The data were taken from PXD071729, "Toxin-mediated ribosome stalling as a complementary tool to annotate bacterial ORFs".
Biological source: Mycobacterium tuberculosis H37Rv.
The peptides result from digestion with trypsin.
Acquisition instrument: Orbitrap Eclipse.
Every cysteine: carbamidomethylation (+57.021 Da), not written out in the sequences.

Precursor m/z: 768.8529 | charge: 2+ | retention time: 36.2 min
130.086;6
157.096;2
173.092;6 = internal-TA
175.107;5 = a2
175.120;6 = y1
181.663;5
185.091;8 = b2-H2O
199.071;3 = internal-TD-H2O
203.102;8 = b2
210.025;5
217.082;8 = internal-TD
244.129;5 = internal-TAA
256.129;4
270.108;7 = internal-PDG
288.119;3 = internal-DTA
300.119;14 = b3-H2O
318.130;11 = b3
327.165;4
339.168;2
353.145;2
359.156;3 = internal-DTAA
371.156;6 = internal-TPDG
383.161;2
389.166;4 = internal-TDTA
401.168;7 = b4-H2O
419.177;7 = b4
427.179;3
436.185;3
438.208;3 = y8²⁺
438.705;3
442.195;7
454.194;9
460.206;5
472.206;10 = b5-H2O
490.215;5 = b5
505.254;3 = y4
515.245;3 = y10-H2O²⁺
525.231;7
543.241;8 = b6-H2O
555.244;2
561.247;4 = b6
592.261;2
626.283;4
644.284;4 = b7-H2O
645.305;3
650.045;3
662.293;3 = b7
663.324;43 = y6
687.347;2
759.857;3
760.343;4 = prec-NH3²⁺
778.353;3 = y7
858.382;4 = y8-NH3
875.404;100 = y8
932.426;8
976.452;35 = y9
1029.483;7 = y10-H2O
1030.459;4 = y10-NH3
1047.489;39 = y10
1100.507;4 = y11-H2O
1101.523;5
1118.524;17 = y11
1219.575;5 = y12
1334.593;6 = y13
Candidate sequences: {"TTDTAATPDGTCAVR": "secure"}
PTMs: only the fixed ones
Precursor error: +1.7 ppm
Intensity explained: 81%
Bonds covered: 10 of 14
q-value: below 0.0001
Organism: Mycobacterium tuberculosis